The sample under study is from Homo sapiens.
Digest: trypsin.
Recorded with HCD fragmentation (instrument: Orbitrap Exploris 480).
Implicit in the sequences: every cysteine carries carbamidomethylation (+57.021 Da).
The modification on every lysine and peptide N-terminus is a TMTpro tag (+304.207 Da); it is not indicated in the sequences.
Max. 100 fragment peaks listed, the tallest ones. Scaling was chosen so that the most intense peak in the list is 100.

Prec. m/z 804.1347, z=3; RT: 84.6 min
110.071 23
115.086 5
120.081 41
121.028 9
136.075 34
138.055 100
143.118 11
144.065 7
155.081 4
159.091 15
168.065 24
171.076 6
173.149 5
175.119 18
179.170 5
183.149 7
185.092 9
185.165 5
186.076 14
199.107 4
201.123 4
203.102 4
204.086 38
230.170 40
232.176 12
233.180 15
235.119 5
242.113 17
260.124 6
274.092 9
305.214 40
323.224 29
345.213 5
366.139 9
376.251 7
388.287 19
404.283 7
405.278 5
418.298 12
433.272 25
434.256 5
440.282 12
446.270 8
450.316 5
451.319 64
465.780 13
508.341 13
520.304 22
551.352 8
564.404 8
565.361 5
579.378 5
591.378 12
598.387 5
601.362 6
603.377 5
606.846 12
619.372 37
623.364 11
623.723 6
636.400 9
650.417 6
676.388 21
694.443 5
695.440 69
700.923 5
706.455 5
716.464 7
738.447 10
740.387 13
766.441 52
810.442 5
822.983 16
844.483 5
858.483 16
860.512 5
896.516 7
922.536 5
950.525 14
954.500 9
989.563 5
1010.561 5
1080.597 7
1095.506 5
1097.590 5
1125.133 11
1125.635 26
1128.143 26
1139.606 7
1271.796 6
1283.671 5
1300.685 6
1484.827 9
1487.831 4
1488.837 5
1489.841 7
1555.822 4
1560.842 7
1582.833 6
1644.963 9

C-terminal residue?
Lysine, K.

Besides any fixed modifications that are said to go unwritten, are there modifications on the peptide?
No, none.

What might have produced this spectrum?
QSVFPFESGKPFK (0.99)

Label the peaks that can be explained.
y1 451.319
y2 598.387
y3 695.440
y6 1271.796
y6(2+) 636.400
y7(2+) 700.923
y9 1644.963
y9(2+) 822.983
y10(2+) 896.516
y12(2+) 989.563
b1 433.272
b2 520.304
b3 619.372
b4 766.441
b6 1010.561
b7 1139.606
b10(2+) 858.483
b3-18 601.362
a1 405.278
a3 591.378
a4 738.447
internal-PFESGK 950.525
immonium F 120.081
intact tag 305.214

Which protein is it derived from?
Galectin-3 (LGALS3, P17931), residues 187 to 199.

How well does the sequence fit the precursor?
Calculation gives m/z 804.1365, hence an error of -2.3 ppm.